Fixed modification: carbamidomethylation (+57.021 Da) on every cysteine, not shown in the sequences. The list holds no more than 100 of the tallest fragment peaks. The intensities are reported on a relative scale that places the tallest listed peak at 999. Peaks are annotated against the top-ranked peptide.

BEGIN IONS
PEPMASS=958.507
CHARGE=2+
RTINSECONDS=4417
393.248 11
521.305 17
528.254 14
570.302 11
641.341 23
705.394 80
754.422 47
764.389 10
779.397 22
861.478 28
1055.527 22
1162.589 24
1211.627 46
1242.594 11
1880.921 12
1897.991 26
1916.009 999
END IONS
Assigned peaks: y3 393.248, y4 521.305, internal LYNH 528.254, b5 641.341, y6 705.394, b6 754.422, y8 861.478, b8 1055.527, y10 1162.589, b10 1211.627, precursor 1916.009
Possible peptides: {"ILYNHLWDGVPSQVFK": "probable, 90%"}
Elemental formula: C92H134N22O23
Monoisotopic mass: 1914.9992 Da
Share of listed intensity explained: 93%
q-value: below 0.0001
Taxon: Flavobacterium johnsoniae
Neutral mass: 1914.999 Da
Stretches of unproven order: I1-H5, W7-D8, G9-V10, P11-S12, V14-K16

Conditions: This one is from Flavobacterium johnsoniae. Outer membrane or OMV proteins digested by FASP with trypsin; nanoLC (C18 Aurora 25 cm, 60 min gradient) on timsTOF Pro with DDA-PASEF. Sample details: medium: CYE medium. Enzyme used for proteolysis: trypsin. Note that the instrument was timsTOF Pro.